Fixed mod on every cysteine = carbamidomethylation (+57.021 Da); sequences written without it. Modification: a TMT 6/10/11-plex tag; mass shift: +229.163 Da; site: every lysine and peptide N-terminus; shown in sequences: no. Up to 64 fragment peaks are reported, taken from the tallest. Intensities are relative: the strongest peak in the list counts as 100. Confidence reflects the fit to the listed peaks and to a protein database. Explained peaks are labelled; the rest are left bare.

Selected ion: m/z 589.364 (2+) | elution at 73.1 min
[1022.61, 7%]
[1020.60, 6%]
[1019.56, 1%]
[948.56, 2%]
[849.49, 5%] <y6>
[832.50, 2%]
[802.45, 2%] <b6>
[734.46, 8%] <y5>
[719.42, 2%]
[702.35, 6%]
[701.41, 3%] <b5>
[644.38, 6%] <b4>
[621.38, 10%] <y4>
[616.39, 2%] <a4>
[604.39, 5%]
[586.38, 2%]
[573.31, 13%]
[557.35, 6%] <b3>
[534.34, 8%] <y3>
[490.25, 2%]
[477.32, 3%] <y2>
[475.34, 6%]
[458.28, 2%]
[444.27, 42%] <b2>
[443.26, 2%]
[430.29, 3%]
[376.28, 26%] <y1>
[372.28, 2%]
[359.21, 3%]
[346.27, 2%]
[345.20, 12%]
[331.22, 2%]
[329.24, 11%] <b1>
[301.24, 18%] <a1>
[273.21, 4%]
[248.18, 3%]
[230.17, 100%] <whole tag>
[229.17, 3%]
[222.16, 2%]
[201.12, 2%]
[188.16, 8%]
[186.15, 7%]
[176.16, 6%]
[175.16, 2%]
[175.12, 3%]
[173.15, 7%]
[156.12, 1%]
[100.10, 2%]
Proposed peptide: VDLSGTK
Certainty: firm
Modified residues: only the fixed ones
Calculated monoisotopic mass: 1176.7120 Da
Bonds covered: 6 of 6
Source protein: Apple domain-containing protein (EMIHUDRAFT_97208, R1B7V8)
Protein positions: 137-143
Species: Emiliania huxleyi
Neutral mass: 1176.713 Da

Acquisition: Organism of origin: Emiliania huxleyi. Proteins were proteolysed with trypsin. MS instrument: Q Exactive HF | fragmentation: HCD.